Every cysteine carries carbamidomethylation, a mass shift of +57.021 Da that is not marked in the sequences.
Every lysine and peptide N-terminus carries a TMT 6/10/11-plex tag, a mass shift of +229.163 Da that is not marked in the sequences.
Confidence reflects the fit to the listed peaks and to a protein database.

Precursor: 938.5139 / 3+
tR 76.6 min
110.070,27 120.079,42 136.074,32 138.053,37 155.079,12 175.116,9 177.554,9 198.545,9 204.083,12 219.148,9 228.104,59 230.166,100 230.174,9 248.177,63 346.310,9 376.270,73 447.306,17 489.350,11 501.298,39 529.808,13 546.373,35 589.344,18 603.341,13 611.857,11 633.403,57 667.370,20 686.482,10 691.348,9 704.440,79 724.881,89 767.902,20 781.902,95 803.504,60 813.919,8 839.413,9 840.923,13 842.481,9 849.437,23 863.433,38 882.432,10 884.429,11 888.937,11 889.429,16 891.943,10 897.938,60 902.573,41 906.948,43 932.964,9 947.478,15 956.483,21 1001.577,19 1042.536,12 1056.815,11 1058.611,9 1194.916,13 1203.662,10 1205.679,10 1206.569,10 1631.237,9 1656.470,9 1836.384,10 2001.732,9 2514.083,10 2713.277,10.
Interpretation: VKAEN[+0.9840]GFQDNYSVVVASGLK - 0.95
Elemental formula: C118[13C]12H208N27[15N]3O38
Calculated mass: 2812.5579 Da
Precursor error: -13.5 ppm
Matched intensity: 63%
Bonds covered: 16 of 19
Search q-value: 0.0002
Source protein: Dual E2 ubiquitin-conjugating enzyme/E3 ubiquitin-protein ligase BIRC6 (Birc6, O88738)
Assigned peaks:
110.070,27(none) 120.079,42(immonium F) 136.074,32(immonium Y) 138.053,37(none) 155.079,12(none) 175.116,9(none) 177.554,9(none) 198.545,9(none) 204.083,12(none) 219.148,9(none) 228.104,59(none) 230.166,100(tag ion) 230.174,9(none) 248.177,63(none) 346.310,9(none) 376.270,73(y1) 447.306,17(none) 489.350,11(y2) 501.298,39(b5++) 529.808,13(b6++) 546.373,35(y3) 589.344,18(none) 603.341,13(b7++) 611.857,11(none) 633.403,57(y4) 667.370,20(b8++) 686.482,10(b2) 691.348,9(none) 704.440,79(y5) 724.881,89(b9++) 767.902,20(none) 781.902,95(b10++) 803.504,60(y6) 813.919,8(none) 839.413,9(none) 840.923,13(none) 842.481,9(none) 849.437,23(none) 863.433,38(b11++) 882.432,10(none) 884.429,11(none) 888.937,11(none) 889.429,16(none) 891.943,10(none) 897.938,60(b12-H2O++) 902.573,41(y7) 906.948,43(b12++) 932.964,9(none) 947.478,15(b13-H2O++) 956.483,21(b13++) 1001.577,19(none) 1042.536,12(none) 1056.815,11(none) 1058.611,9(b6) 1194.916,13(none) 1203.662,10(none) 1205.679,10(b7) 1206.569,10(none) 1631.237,9(none) 1656.470,9(none) 1836.384,10(none) 2001.732,9(none) 2514.083,10(none) 2713.277,10(none).

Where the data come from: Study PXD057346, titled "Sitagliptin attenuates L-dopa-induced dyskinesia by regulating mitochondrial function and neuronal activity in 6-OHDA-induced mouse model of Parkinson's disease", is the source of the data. The origin of the sample is Mus musculus. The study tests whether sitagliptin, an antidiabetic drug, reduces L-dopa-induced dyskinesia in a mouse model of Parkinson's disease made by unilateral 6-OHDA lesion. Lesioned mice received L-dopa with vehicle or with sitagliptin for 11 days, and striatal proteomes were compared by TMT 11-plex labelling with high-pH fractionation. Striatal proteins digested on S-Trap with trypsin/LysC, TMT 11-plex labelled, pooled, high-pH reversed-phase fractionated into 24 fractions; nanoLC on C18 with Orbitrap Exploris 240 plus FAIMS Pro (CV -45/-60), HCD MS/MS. Experimental condition: run type: fraction series; material: striatum; mixed conditions: vehicle + L-dopa and sitagliptin + L-dopa; fraction: fraction 07. The digest was prepared with trypsin. Fragmentation was carried out by HCD, with Orbitrap Exploris 240 as the instrument.